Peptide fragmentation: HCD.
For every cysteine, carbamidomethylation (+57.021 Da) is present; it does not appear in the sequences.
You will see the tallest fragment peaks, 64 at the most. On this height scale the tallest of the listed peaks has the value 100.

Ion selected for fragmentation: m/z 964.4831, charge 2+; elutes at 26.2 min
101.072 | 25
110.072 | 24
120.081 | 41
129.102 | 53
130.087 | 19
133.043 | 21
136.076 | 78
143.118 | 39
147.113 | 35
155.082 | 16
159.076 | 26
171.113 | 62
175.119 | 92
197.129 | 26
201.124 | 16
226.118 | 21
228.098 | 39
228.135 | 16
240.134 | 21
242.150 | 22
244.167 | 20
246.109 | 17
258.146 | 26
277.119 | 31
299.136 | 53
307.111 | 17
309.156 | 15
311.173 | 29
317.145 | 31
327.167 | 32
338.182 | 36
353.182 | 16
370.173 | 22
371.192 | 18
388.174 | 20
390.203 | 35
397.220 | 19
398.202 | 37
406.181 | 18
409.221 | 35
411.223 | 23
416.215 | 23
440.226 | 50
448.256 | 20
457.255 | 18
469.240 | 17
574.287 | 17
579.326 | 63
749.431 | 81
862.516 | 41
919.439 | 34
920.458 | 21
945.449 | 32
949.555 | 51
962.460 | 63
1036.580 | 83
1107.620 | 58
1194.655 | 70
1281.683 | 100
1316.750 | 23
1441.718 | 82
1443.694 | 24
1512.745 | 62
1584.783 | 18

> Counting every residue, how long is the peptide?
It has 20 residues.

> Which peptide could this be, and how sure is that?
VASSAACSSASSLGLGLAYR (99%)

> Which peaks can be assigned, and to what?
1281.683 [y13]; 175.119 [y1]; 1036.580 [y10]; 1441.718 [y14]; 749.431 [y7]; 136.076 [imm Y]; 1194.655 [y12]; 579.326 [y5]; 1512.745 [y15]; 171.113 [b2]; 1107.620 [y11]; 949.555 [y9]; 862.516 [y8]; 228.098 [ASS-18 internal]; 143.118 [a2]; 398.202 [b5-18]; 338.182 [y2]; 409.221 [y3]; 327.167 [b4-18]; 317.145 [ASSA internal]; 258.146 [b3]; 159.076 [AS internal]; 416.215 [b5]; 242.150 [GLA internal]; 240.134 [b3-18]; 133.043 [imm C(cam)]; 246.109 [ASS internal]; 469.240 [b6-18]; 228.135 [GLG internal]; 201.124 [SL internal]